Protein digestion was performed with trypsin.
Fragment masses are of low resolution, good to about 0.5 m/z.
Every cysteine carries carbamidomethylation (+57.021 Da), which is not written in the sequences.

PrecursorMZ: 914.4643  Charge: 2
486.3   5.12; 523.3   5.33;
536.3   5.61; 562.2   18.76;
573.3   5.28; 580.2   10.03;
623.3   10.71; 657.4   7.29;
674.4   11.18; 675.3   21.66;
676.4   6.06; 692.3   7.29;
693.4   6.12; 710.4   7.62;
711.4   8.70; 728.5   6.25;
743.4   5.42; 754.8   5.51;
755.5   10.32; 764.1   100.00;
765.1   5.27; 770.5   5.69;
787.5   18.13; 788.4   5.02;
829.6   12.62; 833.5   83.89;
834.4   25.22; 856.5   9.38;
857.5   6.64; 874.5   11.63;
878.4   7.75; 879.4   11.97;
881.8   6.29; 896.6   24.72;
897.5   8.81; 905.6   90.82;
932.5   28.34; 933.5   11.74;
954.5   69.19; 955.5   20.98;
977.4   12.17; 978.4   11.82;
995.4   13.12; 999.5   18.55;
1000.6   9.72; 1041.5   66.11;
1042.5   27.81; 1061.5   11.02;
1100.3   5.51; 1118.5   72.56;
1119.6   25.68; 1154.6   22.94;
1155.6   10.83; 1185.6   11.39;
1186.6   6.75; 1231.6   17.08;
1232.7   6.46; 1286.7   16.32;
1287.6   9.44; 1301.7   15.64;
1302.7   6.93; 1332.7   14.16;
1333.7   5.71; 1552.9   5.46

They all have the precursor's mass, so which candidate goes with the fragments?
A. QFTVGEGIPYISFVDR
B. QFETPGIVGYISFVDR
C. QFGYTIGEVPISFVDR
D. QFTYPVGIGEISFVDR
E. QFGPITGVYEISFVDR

QFGYTIGEVPISFVDR, candidate C. Matched b and y ion counts: 4 for A, 3 for B, 12 for C, 3 for D and 3 for E.

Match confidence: 99%
Labelled peaks:
m/z 536.3: y4
m/z 623.3: y5
m/z 833.5: y7
m/z 932.5: y8
m/z 1061.5: y9
m/z 1118.5: y10
m/z 1231.6: y11
m/z 1332.7: y12
m/z 1552.9: y14
m/z 710.4: b6
m/z 995.4: b9
m/z 580.2: b5-17
m/z 692.3: b6-18
m/z 878.4: b8-18
m/z 879.4: b8-17
m/z 977.4: b9-18
m/z 905.6: precursor-18(2+)
m/z 834.4: y7 13C
m/z 933.5: y8 13C
m/z 1119.6: y10 13C
m/z 1232.7: y11 13C
m/z 1333.7: y12 13C